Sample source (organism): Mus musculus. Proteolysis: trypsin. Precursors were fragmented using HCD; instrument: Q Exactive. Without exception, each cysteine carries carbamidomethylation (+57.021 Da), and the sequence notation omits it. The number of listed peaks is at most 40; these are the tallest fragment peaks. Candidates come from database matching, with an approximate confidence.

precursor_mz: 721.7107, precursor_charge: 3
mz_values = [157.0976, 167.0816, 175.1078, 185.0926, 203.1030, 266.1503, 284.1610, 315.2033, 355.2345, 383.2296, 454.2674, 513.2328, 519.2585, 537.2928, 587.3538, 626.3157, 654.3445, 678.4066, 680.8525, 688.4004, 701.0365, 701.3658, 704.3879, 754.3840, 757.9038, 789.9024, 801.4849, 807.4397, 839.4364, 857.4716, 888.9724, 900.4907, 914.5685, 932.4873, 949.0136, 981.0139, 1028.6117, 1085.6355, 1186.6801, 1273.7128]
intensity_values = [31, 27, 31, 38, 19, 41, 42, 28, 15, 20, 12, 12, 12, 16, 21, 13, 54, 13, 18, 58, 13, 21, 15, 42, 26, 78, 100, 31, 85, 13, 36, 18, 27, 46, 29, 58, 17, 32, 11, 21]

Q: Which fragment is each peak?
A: y3 +PAK = 315.2033 | y5 +GM[Oxidation] = 519.2585 | y10^2 = 537.2928 | y13^2 +TAD = 680.8525 | y14^2 +F = 754.3840 | y15^2 +A = 789.9024 | y16^2 +V = 839.4364 | y17^2 +V = 888.9724 | y18^2 +S = 932.4873 | y19^2 +P = 981.0139 | y19^3 = 654.3445 | b2 +TT = 203.1030 | y15-CH4SO^2 = 757.9038 | y16-CH4SO^2 = 807.4397 | y18-CH4SO^2 = 900.4907 | y19-CH4SO^2 = 949.0136 | b2-H2O = 185.0926 | a2 = 175.1078 | int. VG = 157.0976 | int. PSV-H2O = 266.1503 | int. PSV = 284.1610 | int. PSVV = 383.2296 | int. PSVVA = 454.2674

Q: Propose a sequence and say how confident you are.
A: TTPSVVAFTADGERLVGM[Oxidation]PAK, confident